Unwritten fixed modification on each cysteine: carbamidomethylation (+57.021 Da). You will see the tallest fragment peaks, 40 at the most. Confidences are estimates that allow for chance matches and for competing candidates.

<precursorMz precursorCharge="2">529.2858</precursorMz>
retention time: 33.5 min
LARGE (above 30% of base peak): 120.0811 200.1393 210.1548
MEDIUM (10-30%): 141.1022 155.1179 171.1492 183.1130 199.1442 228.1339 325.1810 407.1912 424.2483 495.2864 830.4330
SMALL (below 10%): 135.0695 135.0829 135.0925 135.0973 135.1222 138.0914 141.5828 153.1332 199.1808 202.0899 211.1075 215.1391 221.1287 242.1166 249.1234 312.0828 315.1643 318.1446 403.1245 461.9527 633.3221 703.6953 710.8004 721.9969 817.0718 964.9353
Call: NLSTFAVDGK(+6.02) [confident]
PTMs: a heavy SILAC label on K10
Theoretical neutral mass: 1056.5547 Da
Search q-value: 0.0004
Protein match: Glutamine amidotransferase-like class 1 domain-containing protein 3, mitochondrial (Gatd3, Q9D172)
Residues: 140-149
Taxon: Mus musculus
Order not shown by the fragments: N1-L2, T4-F5
Explained peaks:
- imm. F, 120.0811
- y1-H2O, 135.1222
- y1, 153.1332
- a2, 200.1393
- y2, 210.1548
- b2-NH3, 211.1075
- internal TF-CO, 221.1287
- b2, 228.1339
- internal TF, 249.1234
- b3, 315.1643
- y3, 325.1810
- internal STFA, 407.1912
- y4, 424.2483
- y5, 495.2864
- y8, 830.4330

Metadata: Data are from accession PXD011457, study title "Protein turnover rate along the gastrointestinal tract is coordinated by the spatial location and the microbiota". Organism of origin: Mus musculus. Sample conditions: treatment: germ-free. Proteolysis was carried out with trypsin. The spectra were recorded with HCD fragmentation.